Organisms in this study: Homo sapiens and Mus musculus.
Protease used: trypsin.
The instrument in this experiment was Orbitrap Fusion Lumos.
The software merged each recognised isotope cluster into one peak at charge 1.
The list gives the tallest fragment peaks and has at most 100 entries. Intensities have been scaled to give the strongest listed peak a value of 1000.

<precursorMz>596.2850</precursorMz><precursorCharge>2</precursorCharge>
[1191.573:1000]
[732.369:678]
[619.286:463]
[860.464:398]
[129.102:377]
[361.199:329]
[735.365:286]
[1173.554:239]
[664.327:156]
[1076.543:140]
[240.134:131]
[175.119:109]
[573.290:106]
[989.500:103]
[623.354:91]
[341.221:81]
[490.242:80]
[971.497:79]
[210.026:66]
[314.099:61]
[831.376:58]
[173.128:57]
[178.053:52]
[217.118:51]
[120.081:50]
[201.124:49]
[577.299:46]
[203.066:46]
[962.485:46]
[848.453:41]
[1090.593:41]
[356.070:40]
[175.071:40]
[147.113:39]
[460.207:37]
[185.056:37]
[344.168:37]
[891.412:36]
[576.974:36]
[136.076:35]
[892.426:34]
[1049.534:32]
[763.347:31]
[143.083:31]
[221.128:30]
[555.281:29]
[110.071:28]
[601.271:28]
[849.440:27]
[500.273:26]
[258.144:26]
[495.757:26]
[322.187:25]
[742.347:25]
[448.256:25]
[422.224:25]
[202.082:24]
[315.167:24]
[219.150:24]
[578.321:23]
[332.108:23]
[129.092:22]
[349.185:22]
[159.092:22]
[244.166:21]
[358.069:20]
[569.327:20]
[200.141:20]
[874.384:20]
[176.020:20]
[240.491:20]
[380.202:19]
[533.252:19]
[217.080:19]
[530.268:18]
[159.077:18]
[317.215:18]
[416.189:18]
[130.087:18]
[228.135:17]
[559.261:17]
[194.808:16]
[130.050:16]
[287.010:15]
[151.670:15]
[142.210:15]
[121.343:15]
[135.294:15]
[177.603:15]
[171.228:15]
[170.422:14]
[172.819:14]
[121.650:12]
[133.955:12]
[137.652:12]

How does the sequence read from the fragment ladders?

The neutral mass of the precursor (m/z 596.2850, 2+) is 1190.555 Da.

y series, C-terminal end first, starting from the mass of water plus a proton (19.018):
y1 175.119: +156.101 = R
y2 361.199: +186.080 = W
y3 490.242: +129.043 = E
y4 619.286: +129.044 = E
y5 732.369: +113.083 = L/I
y6 860.464: +128.095 = K
y7 989.500: +129.036 = E
y8 1076.543: +87.043 = S
Difference between MH+ and the last y ion: 115.02 = D

b series read N-terminus first; origin at a proton (1.007):
b2 203.066: +202.059 = a gap, perhaps A + M, or D + S
b3 332.108: +129.042 = E
b4 460.207: +128.099 = K
b5 573.290: +113.083 = L/I
b7 831.376: +258.086 = a mass that would fit E + E
Beyond the last b ion, up to the whole peptide (MH+, less water): 342.18 = a gap, perhaps R + W

The matched peptide reads DSEKIEEWR and has a calculated mass of 1190.557 Da. Note that the steps do not separate L from I.

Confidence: secure
Ion assignments: 159.092 -> W immonium | 175.071 -> a2 | 175.119 -> y1 | 185.056 -> b2-H2O | 203.066 -> b2 | 240.134 -> int EK-H2O | 258.144 -> int EK | 314.099 -> b3-H2O | 332.108 -> b3 | 344.168 -> y2-NH3 | 361.199 -> y2 | 416.189 -> b7^2 | 422.224 -> y6-NH3^2 | 460.207 -> b4 | 490.242 -> y3 | 500.273 -> int EKIE | 530.268 -> y8-NH3^2 | 555.281 -> b5-H2O | 573.290 -> b5 | 601.271 -> y4-H2O | 619.286 -> y4 | 732.369 -> y5 | 831.376 -> b7 | 860.464 -> y6 | 971.497 -> y7-H2O | 989.500 -> y7 | 1076.543 -> y8 | 1191.573 -> precursor